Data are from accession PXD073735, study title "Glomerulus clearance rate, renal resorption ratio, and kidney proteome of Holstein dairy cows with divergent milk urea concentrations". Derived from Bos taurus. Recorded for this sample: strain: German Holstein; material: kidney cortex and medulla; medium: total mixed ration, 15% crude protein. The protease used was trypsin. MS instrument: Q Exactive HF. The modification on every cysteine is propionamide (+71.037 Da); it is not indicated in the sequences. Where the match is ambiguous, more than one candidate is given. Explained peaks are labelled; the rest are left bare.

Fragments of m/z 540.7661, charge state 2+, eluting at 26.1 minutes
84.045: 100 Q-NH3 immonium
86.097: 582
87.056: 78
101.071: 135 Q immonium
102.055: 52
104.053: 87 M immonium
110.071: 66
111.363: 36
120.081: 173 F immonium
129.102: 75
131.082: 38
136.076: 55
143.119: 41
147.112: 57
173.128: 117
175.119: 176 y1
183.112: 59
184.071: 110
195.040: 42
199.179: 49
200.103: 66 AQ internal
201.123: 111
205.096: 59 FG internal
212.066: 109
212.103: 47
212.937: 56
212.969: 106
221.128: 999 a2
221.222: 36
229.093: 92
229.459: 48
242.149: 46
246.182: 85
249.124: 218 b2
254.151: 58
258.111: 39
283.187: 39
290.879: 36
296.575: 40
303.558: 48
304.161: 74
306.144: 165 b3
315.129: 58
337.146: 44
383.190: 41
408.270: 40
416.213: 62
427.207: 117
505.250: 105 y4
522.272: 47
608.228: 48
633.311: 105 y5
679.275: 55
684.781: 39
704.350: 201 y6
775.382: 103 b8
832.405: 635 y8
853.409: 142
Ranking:
- TFGAAQAQMR (very strong, 99%)
Calculated mass: 1079.5182 Da; Cleavages seen: 7 of 9; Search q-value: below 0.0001; Order not shown by the fragments: T1-F2, A7-Q8